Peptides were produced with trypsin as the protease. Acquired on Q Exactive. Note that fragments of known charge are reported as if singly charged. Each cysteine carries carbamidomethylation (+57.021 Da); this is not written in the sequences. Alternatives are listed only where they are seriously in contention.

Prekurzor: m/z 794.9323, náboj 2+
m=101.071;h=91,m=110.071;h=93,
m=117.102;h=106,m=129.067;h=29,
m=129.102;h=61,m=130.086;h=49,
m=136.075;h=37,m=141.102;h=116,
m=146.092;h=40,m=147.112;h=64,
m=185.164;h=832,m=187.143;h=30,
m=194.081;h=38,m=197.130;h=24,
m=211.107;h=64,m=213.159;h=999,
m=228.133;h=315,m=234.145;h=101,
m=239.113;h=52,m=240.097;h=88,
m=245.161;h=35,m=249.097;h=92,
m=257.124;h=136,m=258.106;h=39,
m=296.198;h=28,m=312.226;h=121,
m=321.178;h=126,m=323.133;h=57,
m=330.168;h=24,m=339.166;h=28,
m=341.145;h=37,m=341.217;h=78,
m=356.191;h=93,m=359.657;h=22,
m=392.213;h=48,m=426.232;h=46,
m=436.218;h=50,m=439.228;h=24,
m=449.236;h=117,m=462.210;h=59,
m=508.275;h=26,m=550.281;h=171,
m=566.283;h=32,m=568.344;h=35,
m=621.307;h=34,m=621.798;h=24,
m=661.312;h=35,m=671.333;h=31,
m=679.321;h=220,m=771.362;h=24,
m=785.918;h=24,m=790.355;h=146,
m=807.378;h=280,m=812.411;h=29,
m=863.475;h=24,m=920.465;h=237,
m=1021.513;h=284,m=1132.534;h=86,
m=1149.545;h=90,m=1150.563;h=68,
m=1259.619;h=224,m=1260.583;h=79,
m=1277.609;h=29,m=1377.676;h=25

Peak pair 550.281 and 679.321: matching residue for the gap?
Between the peaks lies a gap of 129.040, matching glutamate (E), for which the residue mass is 129.043.

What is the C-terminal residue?
K = lysine.

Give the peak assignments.
mz,ion
147.11,y1
234.15,y2
321.18,y3
392.21,y4
449.24,y5
550.28,y6
679.32,y7
807.38,y8
920.47,y9
1021.51,y10
1277.61,y12
213.16,b2
312.23,b3
568.34,b5
129.10,y1-H2O
130.09,y1-NH3
661.31,y7-H2O
790.36,y8-NH3
1132.53,y11-NH3
566.28,y11-H2O^2+
1259.62,y12-H2O
1260.58,y12-NH3
185.16,a2
785.92,precursor-H2O^2+
129.07,int. GA
228.13,int. VQ
240.10,int. QE-H2O
257.12,int. QQ
258.11,int. QE
341.22,int. IVQ
356.19,int. VQQ
101.07,imm(Q)

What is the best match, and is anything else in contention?
VIVQQTIQETGASSK
Confidence: very strong, 99%
Next best: none close